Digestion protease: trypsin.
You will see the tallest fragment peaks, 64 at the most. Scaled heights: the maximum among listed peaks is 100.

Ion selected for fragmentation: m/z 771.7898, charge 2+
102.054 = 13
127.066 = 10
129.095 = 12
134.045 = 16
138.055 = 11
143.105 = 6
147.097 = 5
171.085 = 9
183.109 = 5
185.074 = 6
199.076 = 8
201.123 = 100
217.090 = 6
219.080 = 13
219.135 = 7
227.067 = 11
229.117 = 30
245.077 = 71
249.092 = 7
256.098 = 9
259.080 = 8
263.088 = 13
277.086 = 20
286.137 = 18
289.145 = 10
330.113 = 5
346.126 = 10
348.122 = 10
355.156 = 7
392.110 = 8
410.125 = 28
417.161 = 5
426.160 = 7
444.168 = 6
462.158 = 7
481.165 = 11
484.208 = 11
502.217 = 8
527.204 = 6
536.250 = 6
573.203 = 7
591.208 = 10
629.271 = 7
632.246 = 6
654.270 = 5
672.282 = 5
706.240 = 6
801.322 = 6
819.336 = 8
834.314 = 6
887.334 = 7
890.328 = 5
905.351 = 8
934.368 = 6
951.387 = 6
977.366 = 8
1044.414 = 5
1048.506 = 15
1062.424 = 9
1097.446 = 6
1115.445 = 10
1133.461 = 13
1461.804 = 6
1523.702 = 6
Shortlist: {"DIGSESTEDQAM(ox)ED": "confident, 99%"}
Mass error: -1.6 ppm | Share of listed intensity explained: 67% | Bonds covered: 9 of 13 | Measured neutral mass: 1541.565 Da | Stretches of unproven order: D1-I2, S4-E5, S6-E8
Explained peaks: immonium E (102.054); y(1) (134.045); a(2) (201.123); int(AM(ox)) (219.080); b(2) (229.117); y(2)-H2O (245.077); int(M(ox)E-CO) (249.092); y(2) (263.088); int(M(ox)E) (277.086); b(3) (286.137); int(AM(ox)E-H2O) (330.113); y(3)-CH4SO (346.126); int(AM(ox)E) (348.122); b(4)-H2O (355.156); y(3)-H2O (392.110); y(3) (410.125); y(4)-CH4SO (417.161); y(4) (481.165); b(5)-H2O (484.208); b(5) (502.217); y(5)-H2O (591.208); b(7)-H2O (672.282); y(6)-H2O (706.240); b(8)-H2O (801.322); b(8) (819.336); b(9) (934.368); y(9)-CH4SO (977.366); b(10)-H2O (1044.414); b(10) (1062.424); b(11)-H2O (1115.445); b(11) (1133.461)